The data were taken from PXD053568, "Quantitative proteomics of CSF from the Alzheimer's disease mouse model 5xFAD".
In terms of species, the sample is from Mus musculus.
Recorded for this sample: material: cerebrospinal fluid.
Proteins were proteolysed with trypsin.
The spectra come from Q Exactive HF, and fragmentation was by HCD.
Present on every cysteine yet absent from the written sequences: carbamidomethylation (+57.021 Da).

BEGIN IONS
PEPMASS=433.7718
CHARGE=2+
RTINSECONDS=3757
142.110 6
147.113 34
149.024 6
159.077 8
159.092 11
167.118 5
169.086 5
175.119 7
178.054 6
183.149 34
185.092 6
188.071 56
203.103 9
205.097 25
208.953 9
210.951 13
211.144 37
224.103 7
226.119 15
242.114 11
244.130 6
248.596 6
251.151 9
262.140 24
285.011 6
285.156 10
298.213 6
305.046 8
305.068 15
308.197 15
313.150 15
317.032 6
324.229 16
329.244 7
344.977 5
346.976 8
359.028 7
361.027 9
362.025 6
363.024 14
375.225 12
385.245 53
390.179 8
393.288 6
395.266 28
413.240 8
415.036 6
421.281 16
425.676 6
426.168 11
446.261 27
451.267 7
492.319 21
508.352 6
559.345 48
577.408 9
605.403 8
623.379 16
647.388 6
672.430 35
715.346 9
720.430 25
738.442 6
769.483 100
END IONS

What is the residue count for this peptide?
Length: 8 residues.

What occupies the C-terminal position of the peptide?
K = lysine.

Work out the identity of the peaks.
y1: 147.113
y2: 262.140
y3: 375.225
y4: 446.261
y5: 559.345
y6: 672.430
y7: 769.483
y7++: 385.245
b3: 308.197
b4: 421.281
b5: 492.319
b6: 605.403
b7: 720.430
y2-H2O: 244.130
a2: 167.118
a4: 393.288
a6: 577.408
PL-CO internal: 183.149
PL internal: 211.144
LIA internal: 298.213
PLI internal: 324.229
PLIA internal: 395.266
IALD internal: 413.240
PLIAL internal: 508.352
PLIALD internal: 623.379

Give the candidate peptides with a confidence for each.
PPLIALDK (confidence 99%)

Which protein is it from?
Calsyntenin-1 (Clstn1, Q9EPL2), residues 57 to 64.

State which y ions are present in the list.
y1, y2, y3, y4, y5, y6 and y7.

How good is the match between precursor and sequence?
Theoretical m/z 433.7709; mass error +2.0 ppm.